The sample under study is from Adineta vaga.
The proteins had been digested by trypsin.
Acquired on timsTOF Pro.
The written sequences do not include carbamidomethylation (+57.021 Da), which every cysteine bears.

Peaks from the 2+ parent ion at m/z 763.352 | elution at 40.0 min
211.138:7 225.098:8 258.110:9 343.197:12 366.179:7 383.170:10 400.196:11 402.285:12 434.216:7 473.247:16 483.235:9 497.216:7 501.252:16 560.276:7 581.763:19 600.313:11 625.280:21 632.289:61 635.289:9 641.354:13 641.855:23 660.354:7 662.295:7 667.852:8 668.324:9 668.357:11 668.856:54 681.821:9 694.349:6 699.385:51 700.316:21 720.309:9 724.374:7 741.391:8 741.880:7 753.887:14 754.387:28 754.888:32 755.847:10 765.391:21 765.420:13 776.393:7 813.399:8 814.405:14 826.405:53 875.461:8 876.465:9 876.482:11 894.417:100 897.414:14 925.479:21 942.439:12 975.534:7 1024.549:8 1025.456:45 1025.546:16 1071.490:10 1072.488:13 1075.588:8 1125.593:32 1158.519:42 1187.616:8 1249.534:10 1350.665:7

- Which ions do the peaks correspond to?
  y3 434.216; y5 668.324; y7 894.417; y8 1025.456; y9^2 581.763; y10^2 625.280; y11^2 681.821; b4 501.252; b5 632.289; b4-18 483.235; internal PESFQM 720.309

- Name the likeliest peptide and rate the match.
  YISHMPESFQMR
Estimated probability: 0.99
Other contenders: none found

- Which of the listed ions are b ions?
  b4 and b5.

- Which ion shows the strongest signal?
  mz=894.417; ion=y7; description=the last 7 residues (PESFQMR), charge 1+

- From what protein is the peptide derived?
  Sodefrin repeats A (B3G3Z6), residues 1419 to 1430.

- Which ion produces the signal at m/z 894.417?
  m/z 894.417, ion y7, the last 7 residues (PESFQMR), charge 1+.